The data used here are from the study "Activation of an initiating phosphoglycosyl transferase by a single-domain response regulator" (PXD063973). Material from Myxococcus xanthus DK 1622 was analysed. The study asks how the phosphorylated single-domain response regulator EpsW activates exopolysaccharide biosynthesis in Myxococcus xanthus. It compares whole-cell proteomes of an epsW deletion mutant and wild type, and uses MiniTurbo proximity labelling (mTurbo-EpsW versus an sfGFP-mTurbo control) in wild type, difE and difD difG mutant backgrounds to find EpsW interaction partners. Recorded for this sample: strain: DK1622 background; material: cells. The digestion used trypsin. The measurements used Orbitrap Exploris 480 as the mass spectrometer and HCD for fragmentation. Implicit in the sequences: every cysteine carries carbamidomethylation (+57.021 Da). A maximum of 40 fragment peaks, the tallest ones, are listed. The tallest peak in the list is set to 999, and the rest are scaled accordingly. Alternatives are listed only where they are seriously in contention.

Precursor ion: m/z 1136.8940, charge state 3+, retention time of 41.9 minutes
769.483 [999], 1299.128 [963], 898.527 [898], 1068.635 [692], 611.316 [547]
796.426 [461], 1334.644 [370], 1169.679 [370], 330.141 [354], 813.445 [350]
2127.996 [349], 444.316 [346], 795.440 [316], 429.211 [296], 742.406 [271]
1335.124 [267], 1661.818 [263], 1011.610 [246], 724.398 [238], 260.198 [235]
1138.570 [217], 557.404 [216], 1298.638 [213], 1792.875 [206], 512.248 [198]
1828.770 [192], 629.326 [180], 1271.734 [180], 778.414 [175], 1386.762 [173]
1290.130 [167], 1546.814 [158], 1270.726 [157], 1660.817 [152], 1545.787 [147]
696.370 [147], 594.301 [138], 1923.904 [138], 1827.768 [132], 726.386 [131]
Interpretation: NSQVTVLAPTGTIGFMMDCDTTGIEPDIALIK [high]
PTMs: only the fixed ones | Bond coverage: 16 of 31 | From protein: Vitamin B12-dependent ribonucleotide reductase (MXAN_2925, Q1D887) | Precursor neutral mass: 3407.660 Da
Peak labels: {"260.198": "y2", "444.316": "y4", "557.404": "y5", "769.483": "y7", "898.527": "y8", "1011.610": "y9", "1068.635": "y10", "1169.679": "y11", "1270.726": "y12", "1545.787": "y14", "1660.817": "y15", "330.141": "b3", "429.211": "b4", "629.326": "b6", "742.406": "b7", "813.445": "b8", "512.248": "b5-H2O", "611.316": "b6-H2O", "724.398": "b7-H2O", "795.440": "b8-H2O", "796.426": "b8-NH3", "1271.734": "y12 M+1", "1661.818": "y15 M+1"}